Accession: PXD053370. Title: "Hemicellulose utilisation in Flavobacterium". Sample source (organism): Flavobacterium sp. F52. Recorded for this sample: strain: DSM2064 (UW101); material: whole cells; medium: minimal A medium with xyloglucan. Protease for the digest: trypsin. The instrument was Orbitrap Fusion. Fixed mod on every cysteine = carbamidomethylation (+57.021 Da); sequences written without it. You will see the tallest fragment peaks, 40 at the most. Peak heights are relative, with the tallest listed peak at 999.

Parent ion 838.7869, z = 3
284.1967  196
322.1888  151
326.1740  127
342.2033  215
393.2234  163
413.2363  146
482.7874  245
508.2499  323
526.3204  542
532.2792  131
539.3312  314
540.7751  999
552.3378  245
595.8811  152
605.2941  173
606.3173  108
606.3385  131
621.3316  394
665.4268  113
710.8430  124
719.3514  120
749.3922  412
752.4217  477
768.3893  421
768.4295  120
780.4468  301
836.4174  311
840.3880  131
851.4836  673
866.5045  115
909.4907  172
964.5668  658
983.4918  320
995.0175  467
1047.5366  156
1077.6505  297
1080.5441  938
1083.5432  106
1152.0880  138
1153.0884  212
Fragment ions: y2 at 322.1888, y3 at 393.2234, y4 at 508.2499, y5 at 621.3316, y6 at 749.3922, y7 at 836.4174, y8 at 983.4918, y9 at 1080.5441, y9^2 at 540.7751, y10^2 at 605.2941, y12^2 at 719.3514, y17^2 at 995.0175, b3 at 284.1967, b5 at 526.3204, b7 at 752.4217, b8 at 851.4836, b9 at 964.5668, b10 at 1077.6505, y12-NH3^2 at 710.8430, internal-EVI at 342.2033, internal-PEVIL at 552.3378
Match: VLALEPEVILLDEPFSQIDAFR - confident
Chemical formula: C117H184N26O35
Protein: ABC transporter-like protein (fbpC2, A0A1G5JDT3)
Location: 147-168